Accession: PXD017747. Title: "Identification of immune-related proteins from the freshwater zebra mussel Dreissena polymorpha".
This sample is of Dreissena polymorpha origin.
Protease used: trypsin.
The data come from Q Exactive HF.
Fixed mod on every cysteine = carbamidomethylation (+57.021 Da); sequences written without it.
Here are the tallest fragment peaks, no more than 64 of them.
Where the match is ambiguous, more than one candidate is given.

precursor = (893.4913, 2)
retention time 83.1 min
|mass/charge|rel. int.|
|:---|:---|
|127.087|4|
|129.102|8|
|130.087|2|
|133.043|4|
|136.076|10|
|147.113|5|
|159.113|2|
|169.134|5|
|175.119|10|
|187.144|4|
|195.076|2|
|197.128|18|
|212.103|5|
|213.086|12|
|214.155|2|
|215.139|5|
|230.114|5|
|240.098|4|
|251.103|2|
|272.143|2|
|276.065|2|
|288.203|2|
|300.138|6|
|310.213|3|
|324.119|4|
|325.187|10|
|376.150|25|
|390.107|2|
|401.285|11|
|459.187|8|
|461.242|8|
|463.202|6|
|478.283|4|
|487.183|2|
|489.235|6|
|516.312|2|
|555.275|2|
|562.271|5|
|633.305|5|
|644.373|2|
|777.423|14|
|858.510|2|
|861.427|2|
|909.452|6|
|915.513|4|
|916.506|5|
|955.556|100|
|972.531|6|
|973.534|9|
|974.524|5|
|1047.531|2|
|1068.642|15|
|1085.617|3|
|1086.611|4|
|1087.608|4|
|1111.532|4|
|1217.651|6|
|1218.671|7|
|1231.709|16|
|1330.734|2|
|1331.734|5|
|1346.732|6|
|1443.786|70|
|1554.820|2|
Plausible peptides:
1. ITQPDYLPTLQDILR - 0.99
Modified residues: none; Chemical formula: C81H132N20O25; Monoisotopic mass: 1784.9672 Da; Matched intensity: 68%; Bond coverage: 12 of 14; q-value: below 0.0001; From protein: Guanine nucleotide-binding protein subunit alpha (DPMN_029483, A0A9D4LWJ1); Species: Dreissena polymorpha
Ion assignments: Y immonium 136.076 | y1 175.119 | a2 187.144 | b2-H2O 197.128 | internal TQ-H2O 212.103 | internal PD 213.086 | b2 215.139 | internal TQ 230.114 | y2 288.203 | b3-H2O 325.187 | internal PDY 376.150 | y3 401.285 | y8++ 478.283 | internal PDYL 489.235 | y4 516.312 | b5 555.275 | y5 644.373 | y13-H2O++ 777.423 | y7 858.510 | y8 955.556 | y9 1068.642 | y10 1231.709 | y11 1346.732 | y12 1443.786 | y13-NH3 1554.820